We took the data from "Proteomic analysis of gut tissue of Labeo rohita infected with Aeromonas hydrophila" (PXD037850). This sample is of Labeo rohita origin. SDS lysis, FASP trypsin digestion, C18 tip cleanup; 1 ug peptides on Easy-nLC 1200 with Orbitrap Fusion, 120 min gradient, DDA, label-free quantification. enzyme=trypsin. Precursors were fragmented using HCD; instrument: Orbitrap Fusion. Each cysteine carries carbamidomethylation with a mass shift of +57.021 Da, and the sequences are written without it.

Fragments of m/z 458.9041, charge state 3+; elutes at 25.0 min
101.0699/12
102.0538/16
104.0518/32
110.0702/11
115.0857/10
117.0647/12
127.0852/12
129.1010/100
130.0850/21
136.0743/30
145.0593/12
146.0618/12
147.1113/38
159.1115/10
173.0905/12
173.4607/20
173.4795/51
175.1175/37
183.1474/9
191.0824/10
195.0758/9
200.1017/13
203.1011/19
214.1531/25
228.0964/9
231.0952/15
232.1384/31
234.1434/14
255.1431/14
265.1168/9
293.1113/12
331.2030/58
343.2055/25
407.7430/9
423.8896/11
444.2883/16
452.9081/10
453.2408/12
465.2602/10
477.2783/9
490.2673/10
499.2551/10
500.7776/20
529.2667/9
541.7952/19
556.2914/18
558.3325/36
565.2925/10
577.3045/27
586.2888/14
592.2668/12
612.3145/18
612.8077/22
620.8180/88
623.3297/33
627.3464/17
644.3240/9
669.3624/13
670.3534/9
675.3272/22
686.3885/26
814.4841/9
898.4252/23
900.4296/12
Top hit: SGTEADKQNLVGR - confident
Molecular formula: C55H95N19O22 | Theoretical neutral mass: 1373.6899 Da | Cleavages seen: 12 of 12 | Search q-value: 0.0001 | Protein match: Caspase-6 (H4Q32_029001, A0ABQ8L7Y8) | Order not shown by the fragments: none
Marked peaks:
- imm Q, 101.0699
- imm E, 102.0538
- a2, 117.0647
- b2, 145.0593
- y1, 175.1175
- b3-H2O, 228.0964
- y2, 232.1384
- y3, 331.2030
- y7++, 407.7430
- y4, 444.2883
- y8++, 465.2602
- y9++, 500.7776
- y10-H2O++, 556.2914
- y5, 558.3325
- y10++, 565.2925
- y12++, 644.3240
- y6-NH3, 669.3624
- y6, 686.3885
- y7, 814.4841
Another precursor seems to contribute: MSVRPSQGGEAPR (3+, m/z 457.90): y3 343.2055, y5 529.2667, y6 586.2888, y9 898.4252, b9 900.4296